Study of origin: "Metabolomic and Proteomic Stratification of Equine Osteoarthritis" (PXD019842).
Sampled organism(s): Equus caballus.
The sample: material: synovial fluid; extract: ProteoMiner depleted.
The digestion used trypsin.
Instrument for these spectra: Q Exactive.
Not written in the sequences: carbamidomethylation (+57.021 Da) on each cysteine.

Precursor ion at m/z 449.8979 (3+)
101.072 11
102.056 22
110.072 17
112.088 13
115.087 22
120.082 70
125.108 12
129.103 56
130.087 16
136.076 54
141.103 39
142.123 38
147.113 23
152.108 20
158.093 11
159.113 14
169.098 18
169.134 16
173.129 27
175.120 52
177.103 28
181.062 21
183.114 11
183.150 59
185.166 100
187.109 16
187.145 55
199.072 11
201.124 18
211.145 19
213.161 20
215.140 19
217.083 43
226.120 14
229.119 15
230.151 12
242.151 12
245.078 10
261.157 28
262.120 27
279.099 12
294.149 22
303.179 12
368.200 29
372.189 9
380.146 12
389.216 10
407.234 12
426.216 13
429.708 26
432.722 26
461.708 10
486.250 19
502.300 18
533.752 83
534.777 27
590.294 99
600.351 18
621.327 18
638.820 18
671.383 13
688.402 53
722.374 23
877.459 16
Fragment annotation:
| m/z | ion |
|---|---|
| 102.056 | imm. E |
| 112.088 | imm. R-17 |
| 120.082 | imm. F |
| 141.103 | a2 |
| 158.093 | y1-17 |
| 169.098 | b2 |
| 175.120 | y1 |
| 303.179 | y3 |
| 368.200 | y6^2 |
| 426.216 | y11^3 |
| 432.722 | y7^2 |
| 533.752 | y9^2 |
| 590.294 | y10^2 |
| 638.820 | y11^2 |
Candidate: APLSDEFREGAR
Certainty: very strong
Modified residues: none
Precursor error: +10.4 ppm
Explained intensity: 30%
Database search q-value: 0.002
Protein's organism: Equus caballus
Neutral mass: 1346.672 Da
Termini: one end was not made by the enzyme